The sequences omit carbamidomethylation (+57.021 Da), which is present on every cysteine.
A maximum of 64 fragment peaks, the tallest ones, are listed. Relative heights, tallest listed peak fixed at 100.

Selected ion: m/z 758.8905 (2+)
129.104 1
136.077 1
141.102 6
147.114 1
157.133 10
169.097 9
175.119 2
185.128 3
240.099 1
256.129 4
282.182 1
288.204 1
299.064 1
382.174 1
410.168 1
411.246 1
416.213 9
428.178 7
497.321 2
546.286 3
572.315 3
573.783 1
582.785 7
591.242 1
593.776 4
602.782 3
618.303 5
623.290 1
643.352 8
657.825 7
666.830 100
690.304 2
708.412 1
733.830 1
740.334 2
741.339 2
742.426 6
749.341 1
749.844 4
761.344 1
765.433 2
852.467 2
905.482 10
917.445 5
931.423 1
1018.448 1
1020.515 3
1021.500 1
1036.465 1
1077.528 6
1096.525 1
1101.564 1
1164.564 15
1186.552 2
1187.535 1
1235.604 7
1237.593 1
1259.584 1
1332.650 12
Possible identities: {"AIPASGDYVARPGDK": "99%"}
Formula: C66H105N19O22
Mass error: -1.1 ppm
Intensity explained: 80%
Protein match: SAGA-associated factor 29 (SGF29, Q96ES7)
Protein's organism: Homo sapiens
Precursor neutral mass: 1515.766 Da
Assigned peaks: 136.077 immonium Y; 141.102 int(PA-CO); 147.114 y1+; 157.133 a2+; 169.097 int(PA); 185.128 b2+; 256.129 int(PAS); 282.182 b3+; 416.213 y4+; 428.178 int(PASGD); 572.315 y5+; 573.783 y11-H2O++; 582.785 y11++; 591.242 int(PASGDY); 618.303 y12++; 643.352 y6+; 657.825 y13-H2O++; 666.830 y13++; 742.426 y7+; 905.482 y8+; 1020.515 y9+; 1077.528 y10+; 1101.564 b11+; 1164.564 y11+; 1235.604 y12+; 1332.650 y13+

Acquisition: The biological source of the sample is Homo sapiens. Ion dissociation was performed by HCD.